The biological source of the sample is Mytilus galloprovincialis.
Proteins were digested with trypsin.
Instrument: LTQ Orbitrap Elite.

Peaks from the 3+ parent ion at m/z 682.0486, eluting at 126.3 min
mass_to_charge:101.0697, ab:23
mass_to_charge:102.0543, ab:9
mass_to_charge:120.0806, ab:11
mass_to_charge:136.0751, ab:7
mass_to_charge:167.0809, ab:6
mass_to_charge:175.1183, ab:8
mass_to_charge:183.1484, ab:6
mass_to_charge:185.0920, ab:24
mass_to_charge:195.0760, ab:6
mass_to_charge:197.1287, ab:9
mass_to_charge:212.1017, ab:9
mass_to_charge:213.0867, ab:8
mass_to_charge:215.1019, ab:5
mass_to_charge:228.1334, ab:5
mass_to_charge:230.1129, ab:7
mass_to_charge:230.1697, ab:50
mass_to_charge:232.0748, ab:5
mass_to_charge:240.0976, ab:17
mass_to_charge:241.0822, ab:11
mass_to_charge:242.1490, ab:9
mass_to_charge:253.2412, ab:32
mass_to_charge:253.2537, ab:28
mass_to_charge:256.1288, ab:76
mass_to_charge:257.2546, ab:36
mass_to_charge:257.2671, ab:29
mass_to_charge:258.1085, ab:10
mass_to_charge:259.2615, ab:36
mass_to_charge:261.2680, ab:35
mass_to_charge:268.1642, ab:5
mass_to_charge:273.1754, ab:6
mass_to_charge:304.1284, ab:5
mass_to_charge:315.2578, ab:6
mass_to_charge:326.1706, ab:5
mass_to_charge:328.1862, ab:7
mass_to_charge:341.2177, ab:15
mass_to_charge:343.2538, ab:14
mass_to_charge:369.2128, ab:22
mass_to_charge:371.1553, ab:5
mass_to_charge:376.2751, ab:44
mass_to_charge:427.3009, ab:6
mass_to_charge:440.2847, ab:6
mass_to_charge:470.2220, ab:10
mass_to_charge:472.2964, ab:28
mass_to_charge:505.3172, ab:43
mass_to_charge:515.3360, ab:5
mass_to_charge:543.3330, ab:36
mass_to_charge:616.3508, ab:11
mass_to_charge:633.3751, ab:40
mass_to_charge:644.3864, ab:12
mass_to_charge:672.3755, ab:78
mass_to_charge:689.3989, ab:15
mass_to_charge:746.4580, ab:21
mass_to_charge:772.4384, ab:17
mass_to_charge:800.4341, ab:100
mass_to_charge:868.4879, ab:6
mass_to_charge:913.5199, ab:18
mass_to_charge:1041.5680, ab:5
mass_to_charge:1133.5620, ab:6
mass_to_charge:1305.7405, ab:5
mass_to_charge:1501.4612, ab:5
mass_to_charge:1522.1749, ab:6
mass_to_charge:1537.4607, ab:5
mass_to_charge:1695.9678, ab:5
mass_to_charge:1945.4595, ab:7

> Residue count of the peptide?
Residue count: 13.

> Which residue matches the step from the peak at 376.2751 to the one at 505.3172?
The residue matching the gap of 129.0421 is glutamate (E), residue mass 129.0426.

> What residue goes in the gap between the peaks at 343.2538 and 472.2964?
The separation is 129.0426, consistent with glutamate (E) at residue mass 129.0426.

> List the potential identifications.
(+229.16)-IEAEQLQEQLQEK(+229.16)
Confidence: 99%
Also possible: none

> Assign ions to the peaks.
mz,ion
101.07,Imm-Q
102.05,Imm-E
230.17,whole tag
315.26,a(1)
343.25,b(1)
376.28,y(1)
472.30,b(2)
505.32,y(2)
515.34,a(3)
543.33,b(3)
616.35,y(3)-NH3
633.38,y(3)
672.38,b(4)
746.46,y(4)
772.44,a(5)
800.43,b(5)
913.52,b(6)
1041.57,b(7)